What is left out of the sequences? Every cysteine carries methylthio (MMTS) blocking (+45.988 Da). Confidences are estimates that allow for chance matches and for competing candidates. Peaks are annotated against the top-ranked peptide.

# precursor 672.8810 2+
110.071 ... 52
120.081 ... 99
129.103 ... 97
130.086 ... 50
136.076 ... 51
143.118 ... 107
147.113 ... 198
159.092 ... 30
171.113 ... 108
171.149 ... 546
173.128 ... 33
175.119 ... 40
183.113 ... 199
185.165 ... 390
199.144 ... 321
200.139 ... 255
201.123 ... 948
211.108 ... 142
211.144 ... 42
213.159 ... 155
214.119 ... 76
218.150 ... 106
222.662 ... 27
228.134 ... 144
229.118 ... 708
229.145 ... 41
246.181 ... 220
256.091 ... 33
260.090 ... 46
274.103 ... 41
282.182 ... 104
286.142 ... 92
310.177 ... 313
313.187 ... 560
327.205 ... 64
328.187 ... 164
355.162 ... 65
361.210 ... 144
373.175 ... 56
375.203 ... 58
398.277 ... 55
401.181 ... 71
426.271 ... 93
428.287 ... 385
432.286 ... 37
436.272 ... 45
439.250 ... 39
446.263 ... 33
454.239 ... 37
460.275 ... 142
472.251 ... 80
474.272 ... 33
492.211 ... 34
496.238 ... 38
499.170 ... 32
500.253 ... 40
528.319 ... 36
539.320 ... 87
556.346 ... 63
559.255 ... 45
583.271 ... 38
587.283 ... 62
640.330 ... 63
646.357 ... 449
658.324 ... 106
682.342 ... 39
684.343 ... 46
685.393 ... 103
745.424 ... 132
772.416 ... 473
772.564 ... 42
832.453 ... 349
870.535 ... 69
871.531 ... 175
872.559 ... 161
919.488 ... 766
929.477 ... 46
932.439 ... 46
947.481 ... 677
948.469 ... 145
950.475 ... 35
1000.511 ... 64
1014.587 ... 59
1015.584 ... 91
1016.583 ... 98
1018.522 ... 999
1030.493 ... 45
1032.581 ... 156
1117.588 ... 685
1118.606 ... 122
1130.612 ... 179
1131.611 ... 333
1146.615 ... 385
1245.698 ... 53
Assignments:
120.08 → imm F
129.10 → y1-18
130.09 → y1-17
147.11 → y1
171.15 → a2
199.14 → b2
200.14 → y2-18
201.12 → y2-17
218.15 → y2
282.18 → internal-PLA
313.19 → b3
327.21 → internal-VNL
355.16 → internal-EQP
375.20 → internal-NLF
398.28 → a4
426.27 → b4
428.29 → y4
474.27 → internal-VNLF
492.21 → internal-FSEQ
539.32 → y5-17
556.35 → y5
685.39 → y6
772.42 → y7
919.49 → y8
1032.58 → y9
1146.62 → y10
1245.70 → y11
Peptide call: VVNLFSEQPLAK 99%
Mods: none
Calculated monoisotopic mass: 1343.7449 Da
Neutral mass: 1343.747 Da
Another precursor seems to contribute: EVVADSVWVDVK/2 at m/z 673.36, with b2 229.12, y2 246.18, b3 328.19, y3 361.21, y4 460.28, y5 646.36, y6 745.42, y7 832.45, y8 947.48, y9 1018.52, y10 1117.59

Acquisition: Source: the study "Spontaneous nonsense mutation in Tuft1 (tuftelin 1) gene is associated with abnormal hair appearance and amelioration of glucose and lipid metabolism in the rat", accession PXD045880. The sample material stems from Rattus norvegicus. The proteins had been digested by trypsin. Instrument: Orbitrap Exploris 480, HCD.